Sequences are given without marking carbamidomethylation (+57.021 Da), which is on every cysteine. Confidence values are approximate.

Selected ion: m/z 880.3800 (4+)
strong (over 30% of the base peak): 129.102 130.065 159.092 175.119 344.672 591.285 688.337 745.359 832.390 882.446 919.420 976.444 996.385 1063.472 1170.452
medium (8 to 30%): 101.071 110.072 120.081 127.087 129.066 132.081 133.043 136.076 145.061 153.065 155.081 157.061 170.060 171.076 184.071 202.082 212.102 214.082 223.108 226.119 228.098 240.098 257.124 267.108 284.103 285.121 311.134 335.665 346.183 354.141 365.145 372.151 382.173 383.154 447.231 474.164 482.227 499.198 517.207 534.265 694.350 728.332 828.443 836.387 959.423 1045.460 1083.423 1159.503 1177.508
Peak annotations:
101.071 int. AG-CO
127.087 int. GP-CO
129.066 int. AG
136.076 imm Y
145.061 int. GS
155.081 int. GP
159.092 imm W
175.119 y1+
184.071 b3-H2O+
202.082 b3+
212.102 int. GPG
285.121 b4-H2O+
335.665 y7-H2O++
344.672 y7++
346.183 y3+
372.151 b5-H2O+
447.231 y4+
534.265 y5+
591.285 y6+
688.337 y7+
728.332 y8-NH3+
745.359 y8+
832.390 y9+
919.420 y10+
959.423 y11-NH3+
976.444 y11+
1045.460 y12-H2O+
1063.472 y12+
1159.503 y13-H2O+
Proposed peptides:
- GGSTSYGTGSETESPRN(+0.98)PSSAGSWNSGSSGPGSTGNR: 65%
- GGSTSYGTGSETESPRNPSSAGSWNSGSSGPGSTGNR as its M+1 isotope: 15%
- GGSTSYGTGSETESPRNPSSAGSWN(+0.98)SGSSGPGSTGNR: 10%

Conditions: The biological source of the sample is Homo sapiens. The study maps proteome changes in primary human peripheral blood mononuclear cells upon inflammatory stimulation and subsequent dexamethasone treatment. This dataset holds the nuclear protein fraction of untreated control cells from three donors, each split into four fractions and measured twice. Conditions of this sample: material: peripheral blood mononuclear cells; treatment: untreated control; extract: nuclear proteins; method: Q Exactive LC-MS/MS. The digesting enzyme was trypsin. How were the ions fragmented? By HCD.